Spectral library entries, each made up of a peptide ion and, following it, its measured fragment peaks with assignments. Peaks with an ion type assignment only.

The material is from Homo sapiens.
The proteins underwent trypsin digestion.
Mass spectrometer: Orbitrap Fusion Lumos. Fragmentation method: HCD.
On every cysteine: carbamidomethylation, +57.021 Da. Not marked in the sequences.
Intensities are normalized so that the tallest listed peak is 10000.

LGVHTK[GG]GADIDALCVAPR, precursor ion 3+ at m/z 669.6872
• 272.174 / 1027 y2
• 343.208 / 2659 y3
• 442.279 / 2758 y4
• 497.257 / 1206 b9(2+)
• 553.799 / 1259 b10(2+)
• 602.309 / 10000 y5
• 637.824 / 1200 b12-18(2+)
• 646.828 / 1433 b12(2+)
• 715.395 / 3196 y6
• 786.431 / 4101 y7
• 878.490 / 1156 b8
• 901.458 / 5052 y8
• 993.512 / 2104 b9
• 1106.601 / 1552 b10
Assignment confidence: 0.99